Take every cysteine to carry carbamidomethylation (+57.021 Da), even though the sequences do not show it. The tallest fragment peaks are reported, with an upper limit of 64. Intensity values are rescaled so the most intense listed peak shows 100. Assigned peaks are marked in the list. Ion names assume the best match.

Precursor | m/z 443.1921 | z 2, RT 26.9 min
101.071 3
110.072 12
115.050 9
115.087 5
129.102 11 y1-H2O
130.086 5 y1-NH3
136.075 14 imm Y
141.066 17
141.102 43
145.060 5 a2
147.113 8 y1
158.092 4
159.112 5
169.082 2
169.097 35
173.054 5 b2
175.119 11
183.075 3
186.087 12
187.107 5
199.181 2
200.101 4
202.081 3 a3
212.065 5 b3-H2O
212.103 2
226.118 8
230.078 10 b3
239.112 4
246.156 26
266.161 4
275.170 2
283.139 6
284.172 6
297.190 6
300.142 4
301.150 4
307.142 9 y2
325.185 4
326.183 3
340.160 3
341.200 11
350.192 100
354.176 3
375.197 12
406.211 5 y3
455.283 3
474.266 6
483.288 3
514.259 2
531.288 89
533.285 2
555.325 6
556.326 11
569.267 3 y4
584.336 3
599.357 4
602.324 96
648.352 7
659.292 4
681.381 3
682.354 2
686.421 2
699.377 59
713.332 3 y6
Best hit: DGGSYVCK
Chance of being right: 0.90
Chemical formula: C36H56N10O14S; Error: -0.2 ppm; Explained intensity: 11%; Species: Mus musculus
Likely also present: GGAPAGVEAR/2 at m/z 442.73, with b2 115.050, y1 175.119, b3 186.087, y2 246.156, b4 283.139, b5 354.176, y3 375.197, y4 474.266, y5 531.288, y6 602.324, y7 699.377

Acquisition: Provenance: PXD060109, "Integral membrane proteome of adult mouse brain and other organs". The sample was sourced from Mus musculus. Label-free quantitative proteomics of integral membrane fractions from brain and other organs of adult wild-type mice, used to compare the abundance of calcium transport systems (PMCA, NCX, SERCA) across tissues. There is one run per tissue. Sample details: genotype: wild type; material: forebrain; extract: integral membrane fraction (carbonate-extracted); time: adult. Proteins were subjected to digestion with trypsin.